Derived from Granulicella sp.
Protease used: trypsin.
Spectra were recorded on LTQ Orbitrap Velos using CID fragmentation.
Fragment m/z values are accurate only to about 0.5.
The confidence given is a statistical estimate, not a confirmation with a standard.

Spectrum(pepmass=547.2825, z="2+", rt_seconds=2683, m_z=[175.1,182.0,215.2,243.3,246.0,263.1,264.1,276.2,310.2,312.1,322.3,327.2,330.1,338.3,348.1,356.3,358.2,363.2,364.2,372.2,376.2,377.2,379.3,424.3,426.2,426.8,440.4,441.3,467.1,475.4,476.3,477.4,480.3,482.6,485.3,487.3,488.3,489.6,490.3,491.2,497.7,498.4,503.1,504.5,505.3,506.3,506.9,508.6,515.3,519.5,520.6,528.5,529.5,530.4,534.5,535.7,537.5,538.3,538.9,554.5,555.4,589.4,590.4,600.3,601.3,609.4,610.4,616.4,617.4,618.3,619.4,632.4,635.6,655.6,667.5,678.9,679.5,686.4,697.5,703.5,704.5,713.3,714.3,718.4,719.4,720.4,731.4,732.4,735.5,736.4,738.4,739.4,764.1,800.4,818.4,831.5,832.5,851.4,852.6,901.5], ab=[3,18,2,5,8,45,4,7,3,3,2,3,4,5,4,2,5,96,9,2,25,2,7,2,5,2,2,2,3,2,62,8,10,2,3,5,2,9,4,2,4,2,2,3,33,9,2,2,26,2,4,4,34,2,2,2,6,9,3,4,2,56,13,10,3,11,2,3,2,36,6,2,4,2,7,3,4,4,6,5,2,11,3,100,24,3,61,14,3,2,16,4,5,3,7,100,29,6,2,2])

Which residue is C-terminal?
R, that is, arginine.

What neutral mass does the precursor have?
Neutral mass: 1092.550 Da; formula: (m/z − 1.00728) × 2.

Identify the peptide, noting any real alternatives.
DM(ox)IELISTR
Assignment confidence: 0.99
Also possible: none in contention

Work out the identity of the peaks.
175.1: y1 | 263.1: b2 | 276.2: y2 | 348.1: a3 | 358.2: b3-18 | 363.2: y3 | 364.2: y3+i | 376.2: b3 | 377.2: b3+i | 476.3: y4 | 477.4: y4+i | 487.3: b4-18 | 505.3: b4 | 506.3: b4+i | 538.3: prec-18^2 | 589.4: y5 | 590.4: y5+i | 600.3: b5-18 | 601.3: b5-18+i | 618.3: b5 | 619.4: b5+i | 713.3: b6-18 | 714.3: b6-18+i | 718.4: y6 | 719.4: y6+i | 731.4: b6 | 732.4: b6+i | 800.4: b7-18 | 818.4: b7 | 831.5: y7 | 832.5: y7+i

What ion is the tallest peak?
m/z 831.5 is labelled y7, which refers to the last 7 residues (IELISTR), charge 1+.

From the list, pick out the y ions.
y1, y2, y3, y4, y5, y6 and y7.

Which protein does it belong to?
DNA-directed RNA polymerase subunit beta (rpoB, A0A4Q0T5U3, Granulicella sibirica), residues 1121 to 1129.

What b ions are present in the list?
b2, b3, b4, b5, b6 and b7.